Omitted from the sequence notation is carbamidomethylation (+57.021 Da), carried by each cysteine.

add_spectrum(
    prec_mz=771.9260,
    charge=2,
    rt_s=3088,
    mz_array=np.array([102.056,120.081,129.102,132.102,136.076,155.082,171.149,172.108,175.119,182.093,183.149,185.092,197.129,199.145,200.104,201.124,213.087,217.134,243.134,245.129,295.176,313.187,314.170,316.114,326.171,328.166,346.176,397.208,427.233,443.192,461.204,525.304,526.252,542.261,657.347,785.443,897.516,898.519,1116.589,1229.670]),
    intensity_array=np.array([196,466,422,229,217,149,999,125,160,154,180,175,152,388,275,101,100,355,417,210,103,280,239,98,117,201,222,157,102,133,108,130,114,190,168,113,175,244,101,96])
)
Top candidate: VVDPFTVKPIDAEL
Confidence: 0.80
Close rivals: none in contention
Peak annotations: 132.10 [y1+ +L] | 657.35 [y6+] | 785.44 [y7+ +K] | 1229.67 [y11+] | 199.15 [b2+ +VV] | 314.17 [b3+ +D] | 243.13 [y2-H2O+] | 171.15 [a2+] | 316.11 [internal DAE] | 326.17 [internal PID] | 328.17 [internal PFT-H2O] | 346.18 [internal PFT] | 397.21 [internal PIDA] | 461.20 [internal DPFT] | 526.25 [internal PIDAE] | 102.06 [Imm-E] | 120.08 [Imm-F]

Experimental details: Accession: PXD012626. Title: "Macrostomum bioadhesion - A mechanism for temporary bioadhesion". Taxon: Macrostomum lignano. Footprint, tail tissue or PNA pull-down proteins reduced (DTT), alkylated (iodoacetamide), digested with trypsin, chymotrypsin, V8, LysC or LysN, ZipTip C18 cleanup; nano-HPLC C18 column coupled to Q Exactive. Recorded for this sample: strain: DV1. Protein cleavage by trypsin. Instrument and fragmentation method: Q Exactive, HCD.